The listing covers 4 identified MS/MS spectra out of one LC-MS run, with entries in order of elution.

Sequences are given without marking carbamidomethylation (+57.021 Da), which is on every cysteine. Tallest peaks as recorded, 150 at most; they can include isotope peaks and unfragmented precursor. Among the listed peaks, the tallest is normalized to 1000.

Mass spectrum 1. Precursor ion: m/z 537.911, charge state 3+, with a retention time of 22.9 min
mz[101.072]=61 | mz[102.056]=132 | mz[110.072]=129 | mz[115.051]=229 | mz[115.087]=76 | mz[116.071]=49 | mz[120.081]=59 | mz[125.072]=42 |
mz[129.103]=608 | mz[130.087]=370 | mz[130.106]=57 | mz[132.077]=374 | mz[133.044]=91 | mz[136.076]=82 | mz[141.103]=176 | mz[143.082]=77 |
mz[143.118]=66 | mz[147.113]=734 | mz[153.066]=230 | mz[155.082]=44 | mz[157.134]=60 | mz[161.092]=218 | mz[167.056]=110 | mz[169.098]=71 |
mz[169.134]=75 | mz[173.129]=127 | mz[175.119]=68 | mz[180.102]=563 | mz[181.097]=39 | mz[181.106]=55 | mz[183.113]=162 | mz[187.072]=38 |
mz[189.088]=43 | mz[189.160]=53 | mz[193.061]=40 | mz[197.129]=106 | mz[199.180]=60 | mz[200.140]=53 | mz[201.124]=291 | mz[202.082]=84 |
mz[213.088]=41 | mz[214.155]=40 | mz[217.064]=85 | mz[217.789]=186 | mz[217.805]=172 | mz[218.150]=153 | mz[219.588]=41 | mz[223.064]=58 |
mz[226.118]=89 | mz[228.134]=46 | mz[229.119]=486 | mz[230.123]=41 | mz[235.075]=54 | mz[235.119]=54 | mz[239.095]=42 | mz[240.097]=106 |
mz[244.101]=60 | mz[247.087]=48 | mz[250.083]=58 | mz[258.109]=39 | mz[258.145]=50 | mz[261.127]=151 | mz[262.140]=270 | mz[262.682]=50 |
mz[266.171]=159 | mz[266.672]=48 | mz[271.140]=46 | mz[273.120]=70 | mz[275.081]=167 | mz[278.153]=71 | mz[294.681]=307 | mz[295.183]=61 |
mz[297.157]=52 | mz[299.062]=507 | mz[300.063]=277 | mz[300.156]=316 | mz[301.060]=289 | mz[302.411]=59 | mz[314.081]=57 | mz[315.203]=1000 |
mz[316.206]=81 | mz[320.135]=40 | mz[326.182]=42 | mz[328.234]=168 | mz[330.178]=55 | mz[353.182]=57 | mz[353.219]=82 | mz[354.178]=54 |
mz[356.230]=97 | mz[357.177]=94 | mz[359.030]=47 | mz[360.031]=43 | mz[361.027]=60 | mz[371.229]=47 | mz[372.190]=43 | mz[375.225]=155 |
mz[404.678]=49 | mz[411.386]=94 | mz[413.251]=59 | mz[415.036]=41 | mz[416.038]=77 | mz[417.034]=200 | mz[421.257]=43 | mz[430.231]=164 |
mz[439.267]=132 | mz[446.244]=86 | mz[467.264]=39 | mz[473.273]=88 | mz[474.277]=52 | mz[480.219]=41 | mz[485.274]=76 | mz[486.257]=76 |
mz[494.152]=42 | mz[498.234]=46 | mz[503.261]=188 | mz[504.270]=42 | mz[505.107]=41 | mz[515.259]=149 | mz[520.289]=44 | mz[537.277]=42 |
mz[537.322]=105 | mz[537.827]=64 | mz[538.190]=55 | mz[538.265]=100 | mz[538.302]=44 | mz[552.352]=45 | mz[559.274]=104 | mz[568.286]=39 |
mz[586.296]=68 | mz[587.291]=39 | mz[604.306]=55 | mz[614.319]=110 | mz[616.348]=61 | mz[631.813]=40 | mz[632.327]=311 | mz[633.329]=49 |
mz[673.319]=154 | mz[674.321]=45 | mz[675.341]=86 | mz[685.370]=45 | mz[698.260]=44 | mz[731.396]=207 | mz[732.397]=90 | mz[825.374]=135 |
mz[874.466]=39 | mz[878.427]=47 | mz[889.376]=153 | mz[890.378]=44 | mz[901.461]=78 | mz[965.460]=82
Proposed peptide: NCEK[GG]SM[Oxidation]VEQLDK as its M+1 isotope (firm)
Elemental formula: C63H107N19O26S2
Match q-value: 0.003
Measured neutral mass: 1610.711 Da (M+1 peak)
Peak assignments: 101.072 is Imm-Q | 102.056 is Imm-E | 129.103 is y1-H2O | 130.087 is y1-NH3 | 130.106 is y1-H2O isotope | 133.044 is Imm-C(cam) | 147.113 is y1 | 247.087 is a2 | 262.140 is y2 | 275.081 is b2 | 375.225 is y3 | 485.274 is y4-H2O | 486.257 is y4-NH3 | 604.306 is y9++ | 614.319 is y5-H2O | 632.327 is y5 | 633.329 is y5 isotope | 731.396 is y6 | 732.397 is y6 isotope | 878.427 is y7 | 901.461 is y8-CH4SO | 965.460 is y8

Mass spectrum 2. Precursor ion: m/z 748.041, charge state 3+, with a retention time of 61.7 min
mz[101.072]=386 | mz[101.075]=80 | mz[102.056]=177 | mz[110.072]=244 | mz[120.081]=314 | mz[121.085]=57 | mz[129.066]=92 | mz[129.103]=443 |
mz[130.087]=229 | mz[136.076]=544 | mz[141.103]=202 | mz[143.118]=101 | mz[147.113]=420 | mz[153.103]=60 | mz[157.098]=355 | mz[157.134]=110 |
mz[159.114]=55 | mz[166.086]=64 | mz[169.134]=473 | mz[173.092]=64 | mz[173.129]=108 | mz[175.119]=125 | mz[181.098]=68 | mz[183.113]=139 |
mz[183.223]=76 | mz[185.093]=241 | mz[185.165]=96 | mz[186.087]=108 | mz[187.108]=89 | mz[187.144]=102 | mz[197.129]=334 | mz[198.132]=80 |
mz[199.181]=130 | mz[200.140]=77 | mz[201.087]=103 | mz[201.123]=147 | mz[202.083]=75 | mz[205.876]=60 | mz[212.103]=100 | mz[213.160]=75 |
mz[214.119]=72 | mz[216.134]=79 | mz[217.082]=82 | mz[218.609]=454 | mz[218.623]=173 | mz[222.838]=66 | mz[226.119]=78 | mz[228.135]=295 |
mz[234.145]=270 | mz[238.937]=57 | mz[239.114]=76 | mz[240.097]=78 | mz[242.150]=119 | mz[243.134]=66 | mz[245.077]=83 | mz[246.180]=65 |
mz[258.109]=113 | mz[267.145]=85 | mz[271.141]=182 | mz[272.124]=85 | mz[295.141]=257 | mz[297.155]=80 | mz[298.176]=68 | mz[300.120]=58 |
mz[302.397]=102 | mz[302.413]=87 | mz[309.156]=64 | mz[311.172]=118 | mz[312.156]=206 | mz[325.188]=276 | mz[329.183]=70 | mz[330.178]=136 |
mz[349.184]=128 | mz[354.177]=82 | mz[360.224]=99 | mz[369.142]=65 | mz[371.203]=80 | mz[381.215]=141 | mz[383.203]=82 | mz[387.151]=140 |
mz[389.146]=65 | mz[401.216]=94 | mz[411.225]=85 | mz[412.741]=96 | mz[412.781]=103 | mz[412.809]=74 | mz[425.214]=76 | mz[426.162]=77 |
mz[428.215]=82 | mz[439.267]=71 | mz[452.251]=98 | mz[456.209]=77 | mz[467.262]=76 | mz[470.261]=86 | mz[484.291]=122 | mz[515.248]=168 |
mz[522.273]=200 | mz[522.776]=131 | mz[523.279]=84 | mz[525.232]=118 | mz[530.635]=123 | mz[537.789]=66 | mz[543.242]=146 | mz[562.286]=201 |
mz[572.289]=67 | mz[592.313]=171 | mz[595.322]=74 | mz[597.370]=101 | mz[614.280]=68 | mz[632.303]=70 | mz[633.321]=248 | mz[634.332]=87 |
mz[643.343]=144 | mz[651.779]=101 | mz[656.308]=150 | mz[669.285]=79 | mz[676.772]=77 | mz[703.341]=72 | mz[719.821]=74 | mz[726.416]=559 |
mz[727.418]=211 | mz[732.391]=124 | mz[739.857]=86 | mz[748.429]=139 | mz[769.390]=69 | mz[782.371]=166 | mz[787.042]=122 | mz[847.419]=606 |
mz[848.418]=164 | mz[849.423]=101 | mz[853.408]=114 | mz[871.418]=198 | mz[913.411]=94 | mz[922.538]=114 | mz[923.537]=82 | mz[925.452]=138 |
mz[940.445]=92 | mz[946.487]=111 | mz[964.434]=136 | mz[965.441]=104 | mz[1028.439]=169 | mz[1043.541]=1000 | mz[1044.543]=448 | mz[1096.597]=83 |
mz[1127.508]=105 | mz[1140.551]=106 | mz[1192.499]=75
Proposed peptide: K[GG]QLIEPVQYDEQGM[Oxidation]AFSK as its M+1 isotope (good)
Elemental formula: C98H153N25O33S
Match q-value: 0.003
Measured neutral mass: 2241.101 Da (M+1 peak)
Peak assignments: 101.072 is Imm-Q | 102.056 is Imm-E | 120.081 is Imm-F | 121.085 is Imm-F isotope | 129.103 is y1-H2O | 130.087 is y1-NH3 | 136.076 is Imm-Y | 147.113 is y1 | 216.134 is y2-H2O | 234.145 is y2 | 325.188 is internal PVQ | 354.177 is b2-NH3 | 371.203 is b2 | 381.215 is y3 | 452.251 is y4 | 467.262 is b3-NH3 | 484.291 is b3 | 592.313 is y6-CH4SO | 597.370 is b4 | 656.308 is y6 | 726.416 is b5 | 727.418 is b5 isotope | 913.411 is y8 | 922.538 is b7 | 923.537 is b7 isotope | 964.434 is y9-CH4SO | 965.441 is y9-CH4SO isotope | 1028.439 is y9 | 1127.508 is y10-CH4SO

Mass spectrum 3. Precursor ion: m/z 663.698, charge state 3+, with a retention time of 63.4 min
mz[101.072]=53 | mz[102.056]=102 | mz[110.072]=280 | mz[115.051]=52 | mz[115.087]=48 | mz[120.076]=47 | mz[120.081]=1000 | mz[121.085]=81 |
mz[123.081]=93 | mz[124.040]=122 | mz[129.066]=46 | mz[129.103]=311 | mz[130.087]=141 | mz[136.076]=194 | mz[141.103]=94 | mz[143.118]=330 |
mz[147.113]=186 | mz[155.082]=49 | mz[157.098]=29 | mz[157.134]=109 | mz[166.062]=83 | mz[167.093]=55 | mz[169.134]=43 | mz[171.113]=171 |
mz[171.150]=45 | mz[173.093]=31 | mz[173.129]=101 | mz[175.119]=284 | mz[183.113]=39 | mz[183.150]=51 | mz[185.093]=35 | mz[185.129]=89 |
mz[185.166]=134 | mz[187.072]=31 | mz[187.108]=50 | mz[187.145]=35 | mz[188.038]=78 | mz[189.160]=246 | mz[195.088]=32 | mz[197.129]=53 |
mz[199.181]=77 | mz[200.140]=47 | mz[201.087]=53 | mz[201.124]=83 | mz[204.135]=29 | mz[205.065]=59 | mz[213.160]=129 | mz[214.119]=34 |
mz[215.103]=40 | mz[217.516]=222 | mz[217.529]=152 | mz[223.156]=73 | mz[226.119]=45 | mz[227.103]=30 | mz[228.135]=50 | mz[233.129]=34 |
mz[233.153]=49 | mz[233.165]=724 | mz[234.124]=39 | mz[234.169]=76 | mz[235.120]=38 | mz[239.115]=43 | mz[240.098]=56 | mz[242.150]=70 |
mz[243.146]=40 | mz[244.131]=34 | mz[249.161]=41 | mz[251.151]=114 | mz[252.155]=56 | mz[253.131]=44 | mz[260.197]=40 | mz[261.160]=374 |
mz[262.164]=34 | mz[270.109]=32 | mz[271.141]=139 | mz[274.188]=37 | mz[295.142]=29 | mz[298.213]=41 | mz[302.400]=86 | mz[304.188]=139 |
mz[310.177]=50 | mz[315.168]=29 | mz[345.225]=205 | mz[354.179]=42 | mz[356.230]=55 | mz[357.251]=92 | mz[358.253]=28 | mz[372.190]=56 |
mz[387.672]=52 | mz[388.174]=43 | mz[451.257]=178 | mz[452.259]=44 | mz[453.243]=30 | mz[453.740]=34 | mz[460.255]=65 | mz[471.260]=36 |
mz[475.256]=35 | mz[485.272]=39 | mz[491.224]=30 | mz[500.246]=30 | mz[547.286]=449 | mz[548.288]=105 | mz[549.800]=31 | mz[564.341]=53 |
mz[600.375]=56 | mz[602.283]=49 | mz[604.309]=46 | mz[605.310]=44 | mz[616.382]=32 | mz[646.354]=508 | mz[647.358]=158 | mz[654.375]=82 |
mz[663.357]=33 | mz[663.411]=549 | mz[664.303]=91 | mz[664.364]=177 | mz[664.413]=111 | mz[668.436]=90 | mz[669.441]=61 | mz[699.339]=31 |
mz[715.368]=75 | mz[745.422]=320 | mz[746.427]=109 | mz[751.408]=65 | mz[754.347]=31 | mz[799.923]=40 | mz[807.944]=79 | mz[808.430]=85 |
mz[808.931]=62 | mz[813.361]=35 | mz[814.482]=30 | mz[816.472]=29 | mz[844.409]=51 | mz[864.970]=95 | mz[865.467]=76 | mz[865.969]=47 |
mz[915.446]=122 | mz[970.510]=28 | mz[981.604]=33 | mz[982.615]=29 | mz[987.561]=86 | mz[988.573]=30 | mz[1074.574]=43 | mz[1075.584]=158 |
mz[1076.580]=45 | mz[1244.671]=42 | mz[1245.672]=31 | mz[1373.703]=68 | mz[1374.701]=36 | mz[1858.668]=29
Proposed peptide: FLLK[GG]EQEK[GG]VVSDAVR (good)
Elemental formula: C87H145N25O28
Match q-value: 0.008
Measured neutral mass: 1988.072 Da
Peak assignments: 101.072 is Imm-Q | 102.056 is Imm-E | 120.081 is Imm-F | 121.085 is Imm-F isotope | 175.119 is y1 | 233.165 is a2 | 234.169 is a2 isotope | 243.146 is b2-H2O | 261.160 is b2 | 262.164 is b2 isotope | 274.188 is y2 | 315.168 is y6-NH3++ | 345.225 is y3 | 356.230 is b3-H2O | 460.255 is y4 | 471.260 is internal EK[GG]V | 485.272 is internal LK[GG]E | 500.246 is internal K[GG]EQ | 547.286 is y5 | 548.288 is y5 isotope | 549.800 is y9-H2O++ | 616.382 is b4 | 646.354 is y6 | 647.358 is y6 isotope | 745.422 is b5 | 746.427 is b5 isotope | 808.430 is y12++ | 808.931 is y12++ isotope | 864.970 is y13++ | 865.467 is y13++ isotope | 865.969 is y13++ 2nd isotope | 987.561 is y8 | 988.573 is y8 isotope | 1244.671 is b8 | 1245.672 is b8 isotope | 1373.703 is y11 | 1374.701 is y11 isotope

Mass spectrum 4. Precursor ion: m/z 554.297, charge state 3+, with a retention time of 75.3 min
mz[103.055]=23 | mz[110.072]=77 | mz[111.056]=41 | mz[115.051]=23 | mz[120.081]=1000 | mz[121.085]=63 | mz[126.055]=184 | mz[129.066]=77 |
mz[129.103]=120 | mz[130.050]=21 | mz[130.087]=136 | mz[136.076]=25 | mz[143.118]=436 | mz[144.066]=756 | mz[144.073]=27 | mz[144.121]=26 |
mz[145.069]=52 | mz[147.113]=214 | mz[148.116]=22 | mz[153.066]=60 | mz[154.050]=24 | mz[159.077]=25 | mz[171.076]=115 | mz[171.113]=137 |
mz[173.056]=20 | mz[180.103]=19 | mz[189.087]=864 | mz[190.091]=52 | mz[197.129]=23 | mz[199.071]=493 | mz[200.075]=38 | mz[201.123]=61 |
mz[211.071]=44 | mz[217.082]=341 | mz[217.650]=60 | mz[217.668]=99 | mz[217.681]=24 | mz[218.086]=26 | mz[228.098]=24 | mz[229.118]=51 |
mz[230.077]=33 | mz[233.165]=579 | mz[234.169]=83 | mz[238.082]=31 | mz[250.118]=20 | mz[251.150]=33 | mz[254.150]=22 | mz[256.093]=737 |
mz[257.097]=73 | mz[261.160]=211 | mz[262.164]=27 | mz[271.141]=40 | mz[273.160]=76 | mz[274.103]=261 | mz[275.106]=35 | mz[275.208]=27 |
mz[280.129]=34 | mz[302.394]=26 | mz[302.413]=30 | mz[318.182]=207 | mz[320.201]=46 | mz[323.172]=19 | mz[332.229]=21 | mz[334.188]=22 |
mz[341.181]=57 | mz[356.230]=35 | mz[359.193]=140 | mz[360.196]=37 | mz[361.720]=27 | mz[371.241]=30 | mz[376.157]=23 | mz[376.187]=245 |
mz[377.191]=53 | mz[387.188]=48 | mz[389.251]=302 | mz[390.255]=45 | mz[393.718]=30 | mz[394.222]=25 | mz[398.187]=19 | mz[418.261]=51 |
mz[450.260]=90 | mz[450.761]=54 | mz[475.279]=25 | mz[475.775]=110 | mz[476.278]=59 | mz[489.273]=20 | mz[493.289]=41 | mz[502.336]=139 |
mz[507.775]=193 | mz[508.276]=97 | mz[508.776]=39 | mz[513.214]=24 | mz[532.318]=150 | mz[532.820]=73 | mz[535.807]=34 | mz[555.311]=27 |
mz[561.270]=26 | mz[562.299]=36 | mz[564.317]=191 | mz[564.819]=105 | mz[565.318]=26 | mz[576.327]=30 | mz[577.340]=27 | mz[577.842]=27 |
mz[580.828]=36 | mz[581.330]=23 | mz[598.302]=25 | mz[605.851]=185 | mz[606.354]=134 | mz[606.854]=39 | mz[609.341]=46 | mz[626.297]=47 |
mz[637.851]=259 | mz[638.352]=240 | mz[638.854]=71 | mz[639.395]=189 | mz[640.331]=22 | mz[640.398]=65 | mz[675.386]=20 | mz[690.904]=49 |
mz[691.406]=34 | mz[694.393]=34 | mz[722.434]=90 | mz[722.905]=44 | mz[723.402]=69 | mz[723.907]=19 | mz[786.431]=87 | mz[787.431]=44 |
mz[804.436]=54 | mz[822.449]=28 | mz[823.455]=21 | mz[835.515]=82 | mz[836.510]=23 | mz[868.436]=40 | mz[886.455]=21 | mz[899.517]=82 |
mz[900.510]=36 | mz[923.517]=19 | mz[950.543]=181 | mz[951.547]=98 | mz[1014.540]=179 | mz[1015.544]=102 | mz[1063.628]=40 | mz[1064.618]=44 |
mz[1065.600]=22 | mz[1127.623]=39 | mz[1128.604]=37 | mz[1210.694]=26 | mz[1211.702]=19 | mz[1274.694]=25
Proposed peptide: DTGIFLDLM[Oxidation]HLK[GG]K (firm)
Elemental formula: C74H121N19O22S
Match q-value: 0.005
Measured neutral mass: 1659.869 Da
Peak assignments: 110.072 is Imm-H | 120.081 is Imm-F | 121.085 is Imm-F isotope | 129.103 is y1-H2O | 130.087 is y1-NH3 | 143.118 is internal GI-CO | 144.121 is internal GI-CO isotope | 147.113 is y1 | 148.116 is y1 isotope | 159.077 is internal TG | 171.113 is internal GI | 189.087 is a2 | 190.091 is a2 isotope | 199.071 is b2-H2O | 200.075 is b2-H2O isotope | 201.123 is internal LD-CO | 217.082 is b2 | 229.118 is internal LD | 233.165 is internal IF-CO | 234.169 is internal IF-CO isotope | 251.150 is internal HL | 256.093 is b3-H2O | 257.097 is b3-H2O isotope | 261.160 is internal IF | 262.164 is internal IF isotope | 274.103 is b3 | 275.106 is b3 isotope | 318.182 is internal GIF | 320.201 is y4++ | 356.230 is internal LK[GG] | 359.193 is a4 | 360.196 is a4 isotope | 361.720 is y5-CH4SO++ | 371.241 is y2-H2O | 376.157 is internal DLM[Oxidation] | 376.187 is internal FLD | 377.191 is internal FLD isotope | 387.188 is b4 | 389.251 is y2 | 390.255 is y2 isotope | 393.718 is y5++ | 394.222 is y5++ isotope | 398.187 is internal LM[Oxidation]H | 418.261 is y6-CH4SO++ | 450.260 is y6++ | 450.761 is y6++ isotope | 475.775 is y7-CH4SO++ | 476.278 is y7-CH4SO++ isotope | 489.273 is internal IFLD | 493.289 is internal HLK[GG] | 502.336 is y3 | 507.775 is y7++ | 508.276 is y7++ isotope | 508.776 is y7++ 2nd isotope | 513.214 is internal DLM[Oxidation]H | 532.318 is y8-CH4SO++ | 532.820 is y8-CH4SO++ isotope | 564.317 is y8++ | 564.819 is y8++ isotope | 565.318 is y8++ 2nd isotope | 605.851 is y9-CH4SO++ | 606.354 is y9-CH4SO++ isotope | 606.854 is y9-CH4SO++ 2nd isotope | 637.851 is y9++ | 638.352 is y9++ isotope | 638.854 is y9++ 2nd isotope | 639.395 is y4 | 640.398 is y4 isotope | 690.904 is y11-CH4SO++ | 691.406 is y11-CH4SO++ isotope | 694.393 is y10++ | 722.434 is y5-CH4SO | 722.905 is y11++ | 723.402 is y11++ isotope | 723.907 is y11++ 2nd isotope | 786.431 is y5 | 787.431 is y5 isotope | 835.515 is y6-CH4SO | 899.517 is y6 | 950.543 is y7-CH4SO | 951.547 is y7-CH4SO isotope | 1014.540 is y7 | 1015.544 is y7 isotope | 1063.628 is y8-CH4SO | 1127.623 is y8 | 1210.694 is y9-CH4SO | 1211.702 is y9-CH4SO isotope | 1274.694 is y9

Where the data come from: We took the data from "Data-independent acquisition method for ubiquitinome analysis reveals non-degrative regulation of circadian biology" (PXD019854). Sampled organism(s): Homo sapiens. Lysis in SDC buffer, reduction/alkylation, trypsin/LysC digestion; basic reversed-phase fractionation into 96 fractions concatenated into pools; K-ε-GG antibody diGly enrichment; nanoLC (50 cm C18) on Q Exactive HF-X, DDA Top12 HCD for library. Conditions of this sample: strain: U2OS; material: cells; treatment: MG132 (proteasome inhibitor); dose: 10 µM; time: 4 h; medium: DMEM with 10% fetal bovine serum; extract: diGly (K-ε-GG) antibody enrichment; fraction: pool P1. For digestion, trypsin was used. Tandem mass spectra were obtained by HCD.